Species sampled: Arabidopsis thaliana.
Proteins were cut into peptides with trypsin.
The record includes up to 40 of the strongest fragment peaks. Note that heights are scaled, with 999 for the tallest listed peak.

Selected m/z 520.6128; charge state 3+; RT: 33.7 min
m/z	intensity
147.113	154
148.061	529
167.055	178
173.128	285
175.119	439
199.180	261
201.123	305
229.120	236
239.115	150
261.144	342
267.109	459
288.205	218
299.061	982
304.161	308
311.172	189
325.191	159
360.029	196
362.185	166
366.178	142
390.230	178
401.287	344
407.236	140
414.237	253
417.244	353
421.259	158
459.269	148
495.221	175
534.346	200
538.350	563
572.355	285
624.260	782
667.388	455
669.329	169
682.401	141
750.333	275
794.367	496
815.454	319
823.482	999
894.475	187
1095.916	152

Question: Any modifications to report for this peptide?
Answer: The answer is no.

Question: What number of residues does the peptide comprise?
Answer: Its length is 13 residues.

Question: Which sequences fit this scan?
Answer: HEVEEIGVEHLLR
Est. probability: 0.99
Other candidates: nothing close

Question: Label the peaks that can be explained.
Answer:
175.119 → y1
288.205 → y2
401.287 → y3
538.350 → y4
667.388 → y5
823.482 → y7
267.109 → b2
366.178 → b3
495.221 → b4
624.260 → b5
794.367 → b7
325.191 → y5-H2O++
239.115 → a2
201.123 → int EV-CO
229.120 → int EV

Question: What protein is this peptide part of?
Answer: 26S proteasome non-ATPase regulatory subunit 7 homolog A (RPN8A, O24412), residues 173 to 185; it is shared, with other genes numbering 5.

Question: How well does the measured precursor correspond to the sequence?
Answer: The calculated m/z equals 520.6107; accordingly, the error equals +4.0 ppm.

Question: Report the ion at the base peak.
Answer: m/z 823.482: y7, the last 7 residues (GVEHLLR), charge 1+.

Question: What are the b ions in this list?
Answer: b2, b3, b4, b5 and b7.